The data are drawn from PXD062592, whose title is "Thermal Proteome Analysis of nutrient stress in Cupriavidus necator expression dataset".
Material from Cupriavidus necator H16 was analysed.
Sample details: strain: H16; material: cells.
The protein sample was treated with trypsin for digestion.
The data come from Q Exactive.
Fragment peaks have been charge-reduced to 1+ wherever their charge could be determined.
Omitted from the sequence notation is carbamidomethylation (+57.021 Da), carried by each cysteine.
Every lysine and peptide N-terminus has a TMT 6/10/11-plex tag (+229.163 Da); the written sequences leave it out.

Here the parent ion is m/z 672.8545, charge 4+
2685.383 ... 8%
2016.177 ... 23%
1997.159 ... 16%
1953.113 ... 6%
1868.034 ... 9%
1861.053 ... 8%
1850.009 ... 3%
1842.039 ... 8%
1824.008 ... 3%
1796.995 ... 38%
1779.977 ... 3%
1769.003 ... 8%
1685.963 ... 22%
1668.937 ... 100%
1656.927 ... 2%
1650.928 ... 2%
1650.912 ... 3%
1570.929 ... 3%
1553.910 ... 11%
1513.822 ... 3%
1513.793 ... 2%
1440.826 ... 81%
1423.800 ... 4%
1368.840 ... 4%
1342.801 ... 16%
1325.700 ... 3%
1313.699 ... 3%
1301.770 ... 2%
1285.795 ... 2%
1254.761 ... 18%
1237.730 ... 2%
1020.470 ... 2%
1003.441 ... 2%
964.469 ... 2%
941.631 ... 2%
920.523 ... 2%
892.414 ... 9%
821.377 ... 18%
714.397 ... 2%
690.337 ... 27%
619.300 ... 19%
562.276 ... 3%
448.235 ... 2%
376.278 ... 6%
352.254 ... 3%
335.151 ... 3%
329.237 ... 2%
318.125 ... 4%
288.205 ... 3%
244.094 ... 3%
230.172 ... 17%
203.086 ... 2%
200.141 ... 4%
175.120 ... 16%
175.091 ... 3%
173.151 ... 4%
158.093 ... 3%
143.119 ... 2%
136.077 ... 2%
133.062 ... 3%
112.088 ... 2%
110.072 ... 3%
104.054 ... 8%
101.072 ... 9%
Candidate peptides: {"TKPRPTDADIDQAMAGNLCR": 0.99}
Elemental formula: C106[13C]8H192N32[15N]2O36S2
Calculated monoisotopic mass: 2687.3889 Da
Precursor error: -0.0 ppm
Explained intensity: 71%
Bond coverage: 13 of 19
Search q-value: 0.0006
Neutral mass: 2687.389 Da
Order not fixed by the main ion series: T1-R4, P5-D7, A8-D9
Fragment matches:
- y1 +R, 175.120
- y2 +C, 335.151
- y3 +L, 448.235
- y4 +N, 562.276
- y5 +G, 619.300
- y6 +A, 690.337
- y7 +M, 821.377
- y8 +A, 892.414
- y9 +Q, 1020.470
- b4, 941.631
- b7 +PTD, 1254.761
- b9 +AD, 1440.826
- b10 +I, 1553.910
- b11 +D, 1668.937
- b12 +Q, 1796.995
- b13 +A, 1868.034
- y1-17, 158.093
- y2-17, 318.125
- y9-17, 1003.441
- b7-17, 1237.730
- b9-17, 1423.800
- b11-18, 1650.928
- b12-17, 1779.977
- b13-18, 1850.009
- a12, 1769.003
- internal AM-28, 175.091
- internal AM, 203.086
- internal DQ, 244.094
- immonium Q, 101.072
- immonium M, 104.054
- immonium R-17, 112.088
- cleaved tag, 230.172